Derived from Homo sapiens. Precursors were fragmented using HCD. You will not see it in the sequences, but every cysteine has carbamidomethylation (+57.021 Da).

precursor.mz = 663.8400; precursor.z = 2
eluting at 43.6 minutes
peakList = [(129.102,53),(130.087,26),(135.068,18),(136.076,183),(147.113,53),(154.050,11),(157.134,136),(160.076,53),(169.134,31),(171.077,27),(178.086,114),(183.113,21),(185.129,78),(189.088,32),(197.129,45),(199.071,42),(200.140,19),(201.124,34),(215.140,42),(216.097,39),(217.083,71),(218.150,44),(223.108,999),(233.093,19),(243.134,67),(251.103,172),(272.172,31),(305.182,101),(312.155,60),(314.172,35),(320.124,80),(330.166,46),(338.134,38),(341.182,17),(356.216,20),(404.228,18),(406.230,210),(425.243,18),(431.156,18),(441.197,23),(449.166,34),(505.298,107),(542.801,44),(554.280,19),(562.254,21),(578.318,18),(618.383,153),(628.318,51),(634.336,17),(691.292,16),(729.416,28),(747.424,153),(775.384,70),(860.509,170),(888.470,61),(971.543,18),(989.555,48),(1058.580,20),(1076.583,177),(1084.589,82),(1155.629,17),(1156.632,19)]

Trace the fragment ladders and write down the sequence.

Precursor: m/z 663.8400; charge: 2+; neutral mass: 1325.665 Da.

y ladder, read from the C-terminal end, beginning with water plus a proton (19.018):
y1 147.113: +128.095 = K
y2 218.150: +71.037 = A
y3 305.182: +87.032 = S
y4 406.230: +101.048 = T
y5 505.298: +99.068 = V
y6 618.383: +113.085 = L/I
y7 747.424: +129.041 = E
y8 860.509: +113.085 = L/I
y9 989.555: +129.046 = E
y10 1076.583: +87.028 = S
Last y -> MH+ (whole peptide): 250.09 = a gap consistent with S + Y

The b-ion series, read from the N-terminus, with a start of 1.007 (one proton):
b2 251.103: +250.096 = a gap consistent with S + Y
b3 338.134: +87.031 = S

Together the steps give {250.096}SELELVTSAK, with each open stretch written as its mass. L = Leu or Ile.

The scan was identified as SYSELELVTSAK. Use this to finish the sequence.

250.096: SY, 250.095 by calculation
Calculated mass 1325.671 Da; observed 1325.665 Da.

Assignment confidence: 0.90
Ions assigned: 129.102 = y1-H2O | 130.087 = y1-NH3 | 136.076 = immonium Y | 147.113 = y1 | 171.077 = int(TS-H2O) | 189.088 = int(TS) | 199.071 = int(SE-H2O) | 200.140 = y2-H2O | 201.124 = y2-NH3 | 215.140 = int(EL-CO) | 217.083 = int(SE) | 218.150 = y2 | 223.108 = a2 | 233.093 = b2-H2O | 243.134 = int(EL) | 251.103 = b2 | 305.182 = y3 | 312.155 = int(SEL-H2O) | 320.124 = b3-H2O | 330.166 = int(SEL) | 338.134 = b3 | 356.216 = int(LEL) | 406.230 = y4 | 449.166 = b4-H2O | 505.298 = y5 | 562.254 = b5-H2O | 618.383 = y6 | 691.292 = b6-H2O | 729.416 = y7-H2O | 747.424 = y7 | 860.509 = y8 | 971.543 = y9-H2O | 989.555 = y9 | 1058.580 = y10-H2O | 1076.583 = y10